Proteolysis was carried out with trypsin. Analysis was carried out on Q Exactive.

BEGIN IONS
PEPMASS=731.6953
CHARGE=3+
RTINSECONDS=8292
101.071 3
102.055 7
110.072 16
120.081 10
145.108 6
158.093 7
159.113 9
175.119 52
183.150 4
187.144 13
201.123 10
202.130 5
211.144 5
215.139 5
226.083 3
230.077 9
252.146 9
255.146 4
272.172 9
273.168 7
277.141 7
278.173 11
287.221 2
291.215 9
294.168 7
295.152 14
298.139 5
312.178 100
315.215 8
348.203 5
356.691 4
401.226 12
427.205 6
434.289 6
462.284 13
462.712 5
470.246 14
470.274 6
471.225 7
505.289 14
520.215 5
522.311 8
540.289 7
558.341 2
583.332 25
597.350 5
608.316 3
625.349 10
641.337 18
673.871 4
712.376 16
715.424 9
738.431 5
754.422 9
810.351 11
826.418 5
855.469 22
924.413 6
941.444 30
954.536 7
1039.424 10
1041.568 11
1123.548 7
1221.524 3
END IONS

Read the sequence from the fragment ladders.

Precursor neutral mass is 2192.064 Da (m/z 731.6953, charge state 3+).

The y ladder begins at 19.018 (water plus a proton) and is read from the C-terminus:
y1 175.119: +156.101 = R
y2 312.178: +137.059 = H
y3 427.205: +115.027 = D
y4 540.289: +113.084 = L/I
y5 641.337: +101.048 = T
y6 754.422: +113.085 = L/I
y7 855.469: +101.047 = T
y8 954.536: +99.067 = V
y9 1041.568: +87.032 = S
MH+ minus the last y ion: 1151.50 = an unresolved gap

b ladder from the N-terminus, baseline proton = 1.007:
b1 273.168: +272.161 = Q with the terminal +144.10
b2 401.226: +128.058 = Q
b(n) 810.351: +409.125 = an unresolved gap
b(n) 1039.424: +229.073 = a gap consistent with D + N

Between the cleavages of b 1039.424 and y 1041.568, by the precursor mass: 113.09 = L/I

From these steps alone: [+144.1021]-QQ[gap 409.125][gap 229.073]LSVTLTLDHR. L = Leu or Ile.

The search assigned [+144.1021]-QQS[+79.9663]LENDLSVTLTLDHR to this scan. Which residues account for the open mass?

409.125: S[+79.9663]LE, 409.125 by calculation
229.073: ND, 229.070 by calculation
Total: 2192.060 Da calculated, 2192.064 Da from the precursor.

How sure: almost certain, 99%
Peak annotations:
175.12,y1
312.18,y2
427.21,y3
540.29,y4
641.34,y5
754.42,y6
855.47,y7
954.54,y8
1041.57,y9
273.17,b1
401.23,b2
810.35,b5
1039.42,b7
158.09,y1-NH3
294.17,y2-H2O
295.15,y2-NH3
470.25,b3-H3PO4
583.33,b4-H3PO4
712.38,b5-H3PO4
826.42,b6-H3PO4
941.44,b7-H3PO4
1221.52,b9-H2O
187.14,internal TL-CO
201.12,internal LS
215.14,internal TL
230.08,internal ND
101.07,imm Q
102.06,imm E
110.07,imm H
145.11,whole tag